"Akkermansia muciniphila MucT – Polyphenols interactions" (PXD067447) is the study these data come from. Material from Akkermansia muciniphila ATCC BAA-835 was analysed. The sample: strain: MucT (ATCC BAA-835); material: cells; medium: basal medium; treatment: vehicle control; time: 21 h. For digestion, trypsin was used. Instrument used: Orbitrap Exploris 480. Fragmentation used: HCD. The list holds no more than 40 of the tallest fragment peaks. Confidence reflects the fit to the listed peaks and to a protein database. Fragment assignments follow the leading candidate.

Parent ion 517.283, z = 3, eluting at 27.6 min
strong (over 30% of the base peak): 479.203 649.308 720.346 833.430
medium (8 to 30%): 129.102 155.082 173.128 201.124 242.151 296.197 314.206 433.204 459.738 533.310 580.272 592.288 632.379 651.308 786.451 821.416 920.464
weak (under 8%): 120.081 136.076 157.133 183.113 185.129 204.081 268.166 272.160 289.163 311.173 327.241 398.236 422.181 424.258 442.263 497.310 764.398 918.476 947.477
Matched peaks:
  433.204 y4
  580.272 y5 +F
  651.308 y6 +A
  764.398 y7 +I
  821.416 y8 +G
  918.476 y9 +P
  459.738 y9^2+
  533.310 b5
  632.379 b6 +V
  786.451 b8 +PG
  129.102 y1-18
  242.151 VAA internal
  268.166 AVP internal
  120.081 imm. F
  136.076 imm. Y
Candidate peptides:
1. YKVAAVPGIAFGNDK - confident
Molecular formula: C72H112N18O20
Calculated mass: 1548.8300 Da
Backbone bonds with an ion: 7 of 14
Taxon: Akkermansia muciniphila
Order not shown by the fragments: Y1-A5, G12-K15